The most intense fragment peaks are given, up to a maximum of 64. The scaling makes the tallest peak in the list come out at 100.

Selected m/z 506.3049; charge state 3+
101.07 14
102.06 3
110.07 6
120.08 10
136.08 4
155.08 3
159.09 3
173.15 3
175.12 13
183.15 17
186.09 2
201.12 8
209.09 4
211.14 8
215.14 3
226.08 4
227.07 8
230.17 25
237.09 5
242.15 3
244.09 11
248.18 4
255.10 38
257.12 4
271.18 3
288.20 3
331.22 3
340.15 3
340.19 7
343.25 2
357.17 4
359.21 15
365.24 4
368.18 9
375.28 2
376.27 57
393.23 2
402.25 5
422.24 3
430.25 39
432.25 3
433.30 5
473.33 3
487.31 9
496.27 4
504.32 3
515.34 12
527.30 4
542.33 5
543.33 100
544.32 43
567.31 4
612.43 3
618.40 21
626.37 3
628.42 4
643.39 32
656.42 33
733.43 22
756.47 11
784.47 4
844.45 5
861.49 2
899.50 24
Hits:
- [TMT6plex]-EALIQDLEK[TMT6plex]	99%
Calculated mass: 1515.8914 Da
Precursor error: +1.0 ppm
Matched intensity: 64%
Cleavages seen: 7 of 8
Protein match: Myotilin (MYOT, A0A8V0YSN5)
Organism: Gallus gallus
Observed mass: 1515.893 Da
Peak identities:
376.27  y1
618.40  y3
733.43  y4
861.49  y5
544.32  y7(2+)
359.21  b1
430.25  b2
543.33  b3
656.42  b4
784.47  b5
899.50  b6
487.31  y2-H2O
844.45  y5-NH3
422.24  y5-H2O(2+)
331.22  a1
402.25  a2
515.34  a3
628.42  a4
242.15  internal-IQ
244.09  internal-QD
357.17  internal-IQD
101.07  imm(Q)
102.06  imm(E)
230.17  intact tag

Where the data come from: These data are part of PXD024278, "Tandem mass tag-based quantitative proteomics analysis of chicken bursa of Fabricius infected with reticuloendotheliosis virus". The material is from Gallus gallus. Sample details: strain: specific-pathogen-free chicken; material: bursa of Fabricius; fraction: 5. Protein cleavage by trypsin. MS2 spectra: HCD, acquired on Q Exactive Plus.